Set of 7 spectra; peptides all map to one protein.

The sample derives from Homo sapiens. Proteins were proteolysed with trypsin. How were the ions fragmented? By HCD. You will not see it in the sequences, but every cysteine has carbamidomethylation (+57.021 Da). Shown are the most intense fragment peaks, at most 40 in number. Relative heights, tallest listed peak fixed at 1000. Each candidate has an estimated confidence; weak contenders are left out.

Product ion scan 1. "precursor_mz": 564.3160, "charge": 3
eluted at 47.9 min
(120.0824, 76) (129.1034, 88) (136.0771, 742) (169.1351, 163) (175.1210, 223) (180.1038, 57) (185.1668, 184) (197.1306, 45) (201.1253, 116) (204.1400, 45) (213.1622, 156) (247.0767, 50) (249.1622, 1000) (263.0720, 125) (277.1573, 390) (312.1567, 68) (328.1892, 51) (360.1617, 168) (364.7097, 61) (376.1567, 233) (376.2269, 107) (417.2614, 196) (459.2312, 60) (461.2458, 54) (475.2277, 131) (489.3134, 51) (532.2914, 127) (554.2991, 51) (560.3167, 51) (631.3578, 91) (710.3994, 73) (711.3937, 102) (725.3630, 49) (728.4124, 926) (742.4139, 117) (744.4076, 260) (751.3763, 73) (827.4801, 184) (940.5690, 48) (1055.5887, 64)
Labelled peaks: 175.12 y1 | 417.26 y3 | 532.29 y4 | 631.36 y5 | 728.41 y6 | 364.71 y6^2+ | 827.48 y7 | 940.57 y8 | 1055.59 y9 | 277.16 b2 | 376.23 b3 | 489.31 b4 | 751.38 b6 | 710.40 y6-H2O | 249.16 a2 | 169.14 internal-VP-CO | 185.17 internal-IV-CO | 197.13 internal-VP | 213.16 internal-IV | 263.07 internal-M(+15.99)D | 312.16 internal-PVD | 328.19 internal-DIV | 376.16 internal-LM(+15.99)D | 475.23 internal-VLM(+15.99)D | 554.30 internal-PVDNK | 136.08 imm Y
Proposed peptide: YIVLM(+15.99)DIVPVDNKR
Reliability: 0.99
Not ruled out: none found

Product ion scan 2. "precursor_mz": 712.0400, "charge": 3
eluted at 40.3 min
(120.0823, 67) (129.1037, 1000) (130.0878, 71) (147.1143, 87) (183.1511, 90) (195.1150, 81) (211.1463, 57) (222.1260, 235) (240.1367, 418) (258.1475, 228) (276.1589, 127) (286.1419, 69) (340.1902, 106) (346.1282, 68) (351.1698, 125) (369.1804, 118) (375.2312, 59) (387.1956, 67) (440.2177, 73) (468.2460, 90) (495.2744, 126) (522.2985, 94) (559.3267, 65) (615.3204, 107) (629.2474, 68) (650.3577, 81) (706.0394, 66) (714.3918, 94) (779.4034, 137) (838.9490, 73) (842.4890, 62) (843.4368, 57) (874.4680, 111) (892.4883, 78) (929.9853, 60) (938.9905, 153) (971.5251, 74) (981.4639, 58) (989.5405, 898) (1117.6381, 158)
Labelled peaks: 147.11 y1 | 276.16 y2 | 375.23 y3 | 522.30 y4 | 650.36 y5 | 779.40 y6 | 892.49 y7 | 989.54 y8 | 495.27 y8^2+ | 1117.64 y9 | 559.33 y9^2+ | 838.95 y14^2+ | 874.47 y15^2+ | 938.99 y16^2+ | 258.15 b2 | 387.20 b3 | 929.99 b16^2+ | 129.10 y1-H2O | 130.09 y1-NH3 | 971.53 y8-H2O | 240.14 b2-H2O | 369.18 b3-H2O | 440.22 b4-H2O | 706.04 precursor-H2O^3+ | 183.15 internal-PL-CO | 211.15 internal-PL | 340.19 internal-PLE | 346.13 internal-TEN(+0.98) | 615.32 internal-PLEQF | 714.39 internal-PLEQFV | 120.08 imm F
Proposed peptide: EKEATEN(+0.98)TIKPLEQFVEK
Reliability: 0.99
Not ruled out: none found

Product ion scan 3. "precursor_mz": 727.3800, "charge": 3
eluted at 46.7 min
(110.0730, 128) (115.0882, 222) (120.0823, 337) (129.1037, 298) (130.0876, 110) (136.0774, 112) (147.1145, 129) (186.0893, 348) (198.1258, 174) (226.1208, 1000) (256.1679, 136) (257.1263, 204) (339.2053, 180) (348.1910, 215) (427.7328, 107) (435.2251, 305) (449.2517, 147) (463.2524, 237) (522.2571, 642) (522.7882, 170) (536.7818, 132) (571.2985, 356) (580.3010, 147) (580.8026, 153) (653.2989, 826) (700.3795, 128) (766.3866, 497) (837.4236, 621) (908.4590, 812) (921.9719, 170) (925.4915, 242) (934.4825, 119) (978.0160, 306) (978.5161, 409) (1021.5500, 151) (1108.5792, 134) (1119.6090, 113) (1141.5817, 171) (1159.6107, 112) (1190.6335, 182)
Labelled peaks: 147.11 y1 | 348.19 y4 | 435.23 y5 | 522.26 y6 | 653.30 y7 | 766.39 y8 | 837.42 y9 | 908.46 y10 | 1021.55 y11 | 1108.58 y12 | 978.02 y20^2+ | 226.12 b2 | 339.21 b3 | 427.73 b8^2+ | 925.49 b9 | 463.25 b9^2+ | 536.78 b10^2+ | 580.30 b11^2+ | 129.10 y1-H2O | 130.09 y1-NH3 | 1141.58 b11-H2O | 571.30 b11-H2O^2+ | 198.13 a2 | 186.09 internal-AN | 256.17 internal-IAA | 257.13 internal-ANA | 120.08 imm F | 580.80 b11^2+ M+1 | 978.52 y20^2+ M+1
Proposed peptide: PQLSSRANAFSIAALMSSGGSK
Reliability: 0.99
Not ruled out: none found

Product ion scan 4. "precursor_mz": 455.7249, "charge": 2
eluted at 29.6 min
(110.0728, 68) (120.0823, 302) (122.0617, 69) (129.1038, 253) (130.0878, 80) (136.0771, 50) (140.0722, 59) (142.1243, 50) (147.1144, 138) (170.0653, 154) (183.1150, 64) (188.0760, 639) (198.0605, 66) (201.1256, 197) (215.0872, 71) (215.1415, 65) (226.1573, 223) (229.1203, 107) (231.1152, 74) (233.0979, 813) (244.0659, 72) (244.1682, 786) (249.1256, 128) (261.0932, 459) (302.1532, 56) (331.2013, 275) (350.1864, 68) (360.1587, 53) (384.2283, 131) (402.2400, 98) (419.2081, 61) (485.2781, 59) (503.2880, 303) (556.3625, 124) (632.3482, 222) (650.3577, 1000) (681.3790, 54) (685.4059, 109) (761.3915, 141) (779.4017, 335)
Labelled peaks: 147.11 y1 | 244.17 y2 | 331.20 y3 | 402.24 y4 | 503.29 y5 | 650.36 y6 | 779.40 y7 | 261.09 b2 | 129.10 y1-H2O | 130.09 y1-NH3 | 226.16 y2-H2O | 384.23 y4-H2O | 485.28 y5-H2O | 632.35 y6-H2O | 761.39 y7-H2O | 233.10 a2 | 231.12 internal-FT-H2O | 249.13 internal-FT | 120.08 imm F
Proposed peptide: MEFTASPK
Reliability: 0.99
Not ruled out: none found

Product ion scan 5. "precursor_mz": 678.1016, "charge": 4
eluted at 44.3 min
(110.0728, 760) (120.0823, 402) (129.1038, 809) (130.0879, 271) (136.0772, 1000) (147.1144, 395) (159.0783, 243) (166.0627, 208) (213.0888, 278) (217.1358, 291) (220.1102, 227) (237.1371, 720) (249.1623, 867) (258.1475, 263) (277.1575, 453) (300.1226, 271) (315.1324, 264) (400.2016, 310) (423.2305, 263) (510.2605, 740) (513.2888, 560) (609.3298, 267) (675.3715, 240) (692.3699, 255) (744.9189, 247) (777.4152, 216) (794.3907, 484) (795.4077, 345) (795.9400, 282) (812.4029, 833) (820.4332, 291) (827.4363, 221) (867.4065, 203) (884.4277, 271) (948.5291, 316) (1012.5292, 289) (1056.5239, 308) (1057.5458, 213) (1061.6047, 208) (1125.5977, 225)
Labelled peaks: 147.11 y1 | 423.23 y3 | 510.26 y4 | 609.33 y5 | 884.43 y7 | 1012.53 y8 | 1125.60 y9 | 827.44 y14^2+ | 277.16 b2 | 513.29 b4 | 812.40 b7 | 1056.52 b9 | 129.10 y1-H2O | 130.09 y1-NH3 | 258.15 y2-H2O | 692.37 y6-CH4SO | 820.43 y7-CH4SO | 867.41 y7-NH3 | 948.53 y8-CH4SO | 1061.60 y9-CH4SO | 675.37 y11-NH3^2+ | 794.39 b7-H2O | 249.16 a2 | 159.08 internal-TG | 213.09 internal-PD | 237.14 internal-VH | 300.12 internal-PDS | 315.13 internal-GEQ | 400.20 internal-YVH | 110.07 imm H | 120.08 imm F | 136.08 imm Y
Proposed peptide: LYVHPDSPFTGEQLLKQM(+15.99)VSFEK
Reliability: 0.99
Not ruled out: none found

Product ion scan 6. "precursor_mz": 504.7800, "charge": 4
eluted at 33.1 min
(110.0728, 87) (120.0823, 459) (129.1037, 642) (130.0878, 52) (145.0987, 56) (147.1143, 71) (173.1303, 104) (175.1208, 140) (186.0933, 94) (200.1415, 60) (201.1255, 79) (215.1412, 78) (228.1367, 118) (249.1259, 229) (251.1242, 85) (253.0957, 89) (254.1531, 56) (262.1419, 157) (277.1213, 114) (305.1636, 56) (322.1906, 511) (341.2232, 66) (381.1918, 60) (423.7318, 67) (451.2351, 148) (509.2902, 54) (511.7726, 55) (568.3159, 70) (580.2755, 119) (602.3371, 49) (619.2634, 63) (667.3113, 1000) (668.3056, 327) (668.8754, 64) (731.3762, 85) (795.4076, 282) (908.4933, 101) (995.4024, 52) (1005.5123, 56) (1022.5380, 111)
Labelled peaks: 175.12 y1 | 322.19 y2 | 451.24 y3 | 580.28 y4 | 667.31 y5 | 795.41 y6 | 908.49 y7 | 1022.54 y8 | 511.77 y8^2+ | 568.32 y9^2+ | 129.10 b2^2+ | 509.29 b4 | 305.16 y2-NH3 | 1005.51 y8-NH3 | 173.13 internal-SL-CO | 200.14 internal-LN-CO | 201.13 internal-SL | 228.14 internal-LN | 249.13 internal-EF-CO | 253.10 internal-DH | 277.12 internal-EF | 341.22 internal-LLN | 381.19 internal-KDH | 110.07 imm H | 120.08 imm F
Proposed peptide: KKDHTASLLNLKSEEFR
Reliability: 0.99
Not ruled out: none found

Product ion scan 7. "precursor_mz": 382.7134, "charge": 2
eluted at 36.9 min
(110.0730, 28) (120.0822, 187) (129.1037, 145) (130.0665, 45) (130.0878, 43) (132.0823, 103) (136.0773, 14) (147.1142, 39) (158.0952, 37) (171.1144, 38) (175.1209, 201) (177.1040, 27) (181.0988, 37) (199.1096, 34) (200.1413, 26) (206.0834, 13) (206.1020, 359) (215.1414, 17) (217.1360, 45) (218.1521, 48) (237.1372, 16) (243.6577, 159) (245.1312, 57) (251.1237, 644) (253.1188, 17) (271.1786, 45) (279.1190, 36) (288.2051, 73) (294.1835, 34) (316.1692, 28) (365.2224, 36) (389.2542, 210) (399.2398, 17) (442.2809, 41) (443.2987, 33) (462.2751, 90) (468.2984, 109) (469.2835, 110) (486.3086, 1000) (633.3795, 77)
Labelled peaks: 175.12 y1 | 288.21 y2 | 389.25 y3 | 486.31 y4 | 243.66 y4^2+ | 633.38 y5 | 279.12 b2 | 158.10 y1-NH3 | 271.18 y2-NH3 | 468.30 y4-H2O | 469.28 y4-NH3 | 251.12 a2 | 171.11 internal-PT-CO | 181.10 internal-PT-H2O | 199.11 internal-PT | 215.14 internal-TI | 217.14 internal-FP-CO | 245.13 internal-FP | 120.08 imm F
Proposed peptide: MFPTIR
Reliability: 0.99
Not ruled out: none found

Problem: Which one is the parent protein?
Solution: T-box transcription factor TBX20 (TBX20, Q9UMR3).

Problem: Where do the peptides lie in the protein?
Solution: MEFTASPK (1-8), PQLSSRANAFSIAALMSSGGSK (9-30), EKEATENTIKPLEQFVEK (31-48), MFPTIR (129-134), YIVLMDIVPVDNKR (146-159), LYVHPDSPFTGEQLLKQMVSFEK (183-205), KKDHTASLLNLKSEEFR (236-252).

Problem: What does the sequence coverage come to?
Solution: 24% (108 of 447 residues).